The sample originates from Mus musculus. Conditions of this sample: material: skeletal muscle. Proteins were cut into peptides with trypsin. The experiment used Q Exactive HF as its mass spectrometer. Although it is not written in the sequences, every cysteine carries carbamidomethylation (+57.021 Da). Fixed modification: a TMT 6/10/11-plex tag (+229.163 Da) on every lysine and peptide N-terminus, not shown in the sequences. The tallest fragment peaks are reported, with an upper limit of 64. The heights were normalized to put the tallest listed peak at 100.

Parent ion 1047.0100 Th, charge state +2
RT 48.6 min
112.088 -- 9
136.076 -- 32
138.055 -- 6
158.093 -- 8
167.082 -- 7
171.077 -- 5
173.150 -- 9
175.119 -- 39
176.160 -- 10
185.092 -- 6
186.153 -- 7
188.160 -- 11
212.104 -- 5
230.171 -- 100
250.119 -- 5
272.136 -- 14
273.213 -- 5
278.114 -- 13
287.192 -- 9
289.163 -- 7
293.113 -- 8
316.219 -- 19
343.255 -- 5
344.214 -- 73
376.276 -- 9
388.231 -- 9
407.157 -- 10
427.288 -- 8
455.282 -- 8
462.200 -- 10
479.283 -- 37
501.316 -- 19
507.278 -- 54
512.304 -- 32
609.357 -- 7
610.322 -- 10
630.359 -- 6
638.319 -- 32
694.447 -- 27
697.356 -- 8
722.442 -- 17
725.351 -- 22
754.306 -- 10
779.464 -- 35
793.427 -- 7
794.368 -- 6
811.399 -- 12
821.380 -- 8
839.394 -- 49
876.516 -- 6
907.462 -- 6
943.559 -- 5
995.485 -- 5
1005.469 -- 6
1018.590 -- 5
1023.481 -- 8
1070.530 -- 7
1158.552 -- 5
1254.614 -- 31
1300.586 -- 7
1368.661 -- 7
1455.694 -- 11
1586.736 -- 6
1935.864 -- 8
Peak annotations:
immonium R-NH3	112.088
immonium Y	136.076
y1-NH3	158.093
PS-H2O internal	167.082
y1	175.119
PS internal	185.092
NP internal	212.104
whole tag	230.171
YN-CO internal	250.119
y2-NH3	272.136
YN internal	278.114
y2	289.163
YE internal	293.113
a1	316.219
b1	344.214
y3	388.231
NYE internal	407.157
NPSY internal	462.200
a2	479.283
y4	501.316
b2	507.278
a3	610.322
y5	630.359
b3	638.319
a4	697.356
b4	725.351
PSYNYE internal	754.306
y6	793.427
a5	811.399
b5-H2O	821.380
b5	839.394
y7	907.462
a7	995.485
b7-H2O	1005.469
b7	1023.481
y8	1070.530
y10	1254.614
b9	1300.586
y11	1368.661
y12	1455.694
y13	1586.736
Candidates:
1) NYMSNPSYNYEIVNR [very strong, 99%]
Modifications: only the fixed ones | Elemental formula: C89[13C]4H138N23[15N]O29S | Precursor mass error: +8.0 ppm | Matched intensity: 75% | Cleavages seen: 13 of 14 | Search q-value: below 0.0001 | Protein match: Cytoplasmic dynein 1 heavy chain 1 (Dync1h1, Q9JHU4) | Precursor neutral mass: 2092.005 Da | Stretches of unproven order: P6-S7